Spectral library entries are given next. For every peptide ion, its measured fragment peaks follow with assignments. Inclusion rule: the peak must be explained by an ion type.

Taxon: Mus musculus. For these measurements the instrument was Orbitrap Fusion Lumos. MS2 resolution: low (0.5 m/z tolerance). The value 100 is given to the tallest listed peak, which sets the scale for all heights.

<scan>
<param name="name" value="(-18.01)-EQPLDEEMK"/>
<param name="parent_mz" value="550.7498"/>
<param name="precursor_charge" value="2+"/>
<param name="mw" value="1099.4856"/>
<x>129.1 147.1 212.1 240.1 260.1 261.1 278.1 326.1 337.2 389.2 407.2 422.2 431.4 518.2 536.2 651.3 652.4 764.3 765.3 861.4</x>
<rel_int>100 67 42 43 21 21 72 43 29 30 18 20 60 22 26 63 20 53 21 55</rel_int>
<ann>"y1-H2O" "y1" "a2" "b2" "y2-H2O" "y2-NH3" "y2" "y5^2" "b3" "y3-H2O" "y3" "a4 or y7-H2O^2" "y7^2" "y4-H2O" "y4" "y5" "y5 M+1" "y6" "y6 M+1" "y7"</ann>
</scan>
Assignment confidence: firm, 99%